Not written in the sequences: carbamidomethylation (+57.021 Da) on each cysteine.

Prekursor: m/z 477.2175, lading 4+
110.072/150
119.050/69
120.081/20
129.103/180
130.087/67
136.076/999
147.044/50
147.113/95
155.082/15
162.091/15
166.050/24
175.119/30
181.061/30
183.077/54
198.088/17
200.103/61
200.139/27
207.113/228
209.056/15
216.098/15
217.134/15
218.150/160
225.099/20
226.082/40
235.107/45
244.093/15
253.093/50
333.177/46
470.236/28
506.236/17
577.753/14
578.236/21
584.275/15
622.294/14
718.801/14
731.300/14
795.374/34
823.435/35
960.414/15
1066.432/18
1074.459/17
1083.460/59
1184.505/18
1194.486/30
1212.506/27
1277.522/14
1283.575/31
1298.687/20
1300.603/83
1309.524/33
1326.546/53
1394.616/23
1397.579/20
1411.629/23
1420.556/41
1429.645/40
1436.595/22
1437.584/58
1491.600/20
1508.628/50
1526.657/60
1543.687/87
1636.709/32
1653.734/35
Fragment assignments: [(136.076, "immonium Y"), (207.113, "a2"), (129.103, "y1-18"), (218.150, "y2"), (110.072, "immonium H"), (147.113, "y1"), (1543.687, "y13"), (1300.603, "y11"), (130.087, "y1-17"), (200.103, "int(AQ)"), (1526.657, "y13-17"), (253.093, "int(HD)"), (333.177, "y3"), (235.107, "b2"), (1429.645, "y12"), (226.082, "int(NE-18)"), (1653.734, "y14-18"), (795.374, "y7"), (1283.575, "y11-17"), (470.236, "y4"), (200.139, "y2-18"), (1411.629, "y12-18"), (578.236, "int(PNNHD)"), (225.099, "int(HD-28)"), (506.236, "int(EGYR)"), (244.093, "int(NE)"), (216.098, "int(NE-28)"), (584.275, "y5"), (622.294, "y10^2")]
Sequence: YAQNEGYREPNNHDAK
Estimated probability: 99%
Not ruled out: n/a
Calculated monoisotopic mass: 1904.8402 Da; Mass error: +0.4 ppm; Share of listed intensity explained: 73%; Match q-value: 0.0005; Precursor neutral mass: 1904.841 Da; Residues the ladder does not order: Y1-A2, Y7-E9, P10-N11

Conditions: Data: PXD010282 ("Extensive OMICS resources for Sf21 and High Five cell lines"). Species in the dataset: Spodoptera frugiperda and Trichoplusia ni. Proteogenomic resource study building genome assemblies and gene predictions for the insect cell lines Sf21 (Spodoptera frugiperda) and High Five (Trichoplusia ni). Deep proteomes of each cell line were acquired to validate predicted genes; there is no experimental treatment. Recorded for this sample: strain: Sf21; material: cells; extract: tryptic peptides, high pH reversed-phase prefractionated; method: MaxQuant Andromeda peak list, HCD FTMS. Peptides were produced with trypsin as the protease. Fragment peaks have been charge-reduced to 1+ wherever their charge could be determined.